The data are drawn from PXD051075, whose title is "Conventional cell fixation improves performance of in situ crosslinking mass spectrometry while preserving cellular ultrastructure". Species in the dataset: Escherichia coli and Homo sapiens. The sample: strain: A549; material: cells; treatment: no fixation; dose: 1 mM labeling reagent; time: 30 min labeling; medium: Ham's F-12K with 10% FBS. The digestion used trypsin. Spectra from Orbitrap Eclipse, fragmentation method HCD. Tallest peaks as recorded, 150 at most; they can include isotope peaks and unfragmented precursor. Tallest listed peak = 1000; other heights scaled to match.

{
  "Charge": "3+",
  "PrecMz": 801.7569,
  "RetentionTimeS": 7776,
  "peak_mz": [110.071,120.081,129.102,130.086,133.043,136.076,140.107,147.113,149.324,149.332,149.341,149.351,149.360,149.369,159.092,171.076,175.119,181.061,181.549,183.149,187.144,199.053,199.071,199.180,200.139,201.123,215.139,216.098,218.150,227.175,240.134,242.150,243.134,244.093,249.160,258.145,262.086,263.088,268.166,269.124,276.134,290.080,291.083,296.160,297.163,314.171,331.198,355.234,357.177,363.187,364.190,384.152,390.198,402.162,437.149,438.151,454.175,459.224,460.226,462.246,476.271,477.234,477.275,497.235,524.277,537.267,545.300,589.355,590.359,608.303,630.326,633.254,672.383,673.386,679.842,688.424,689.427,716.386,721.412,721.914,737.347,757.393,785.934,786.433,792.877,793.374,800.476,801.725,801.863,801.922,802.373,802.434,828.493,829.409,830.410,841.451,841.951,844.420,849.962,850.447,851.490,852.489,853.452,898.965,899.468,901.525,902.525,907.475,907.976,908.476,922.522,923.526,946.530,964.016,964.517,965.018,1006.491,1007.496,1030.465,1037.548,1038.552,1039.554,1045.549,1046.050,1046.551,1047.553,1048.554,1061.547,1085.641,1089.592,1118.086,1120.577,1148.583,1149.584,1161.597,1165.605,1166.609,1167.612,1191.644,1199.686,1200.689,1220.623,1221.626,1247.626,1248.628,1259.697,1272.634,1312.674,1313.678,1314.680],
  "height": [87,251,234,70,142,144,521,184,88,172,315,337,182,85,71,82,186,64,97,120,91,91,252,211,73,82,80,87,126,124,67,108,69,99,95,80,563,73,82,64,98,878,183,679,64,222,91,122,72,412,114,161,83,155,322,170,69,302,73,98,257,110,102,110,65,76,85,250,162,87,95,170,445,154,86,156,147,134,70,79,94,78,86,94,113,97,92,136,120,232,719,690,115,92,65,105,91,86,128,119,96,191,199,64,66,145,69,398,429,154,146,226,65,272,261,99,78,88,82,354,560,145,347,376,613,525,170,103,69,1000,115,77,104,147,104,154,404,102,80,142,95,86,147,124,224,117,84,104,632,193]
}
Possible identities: {"EK[+56.0262]YIDQEELNK[+56.0262]TKPIWTR": "highly likely"}
Modifications: propionylation on K2 and propionylation on K11
Precursor error: +0.3 ppm
Share of listed intensity explained: 25%
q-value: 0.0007
Observed mass: 2402.249 Da
Residues the ladder does not order: E1-K2, E8-L9, T12-K13, P14-I15, W16-T17
Identified fragments: 136.076 imm Y; 159.092 imm W; 175.119 y(1); 296.160 b(2)-H2O; 297.163 b(2)-H2O isotope; 314.171 b(2); 459.224 b(3)-H2O; 460.226 b(3)-H2O isotope; 462.246 y(3); 477.234 b(3); 672.383 y(5); 673.386 y(5) isotope; 721.412 y(11)++; 721.914 y(11)++ isotope; 785.934 y(12)++; 786.433 y(12)++ isotope; 841.451 y(13)-NH3++; 841.951 y(13)-NH3++ isotope; 849.962 y(13)++; 898.965 y(14)-NH3++; 899.468 y(14)-NH3++ isotope; 901.525 y(7); 902.525 y(7) isotope; 907.475 y(14)++; 907.976 y(14)++ isotope; 908.476 y(14)++ 2nd isotope; 964.016 y(15)++; 964.517 y(15)++ isotope; 965.018 y(15)++ 2nd isotope; 1045.549 y(16)++; 1046.050 y(16)++ isotope; 1046.551 y(16)++ 2nd isotope; 1085.641 y(8); 1199.686 y(9); 1200.689 y(9) isotope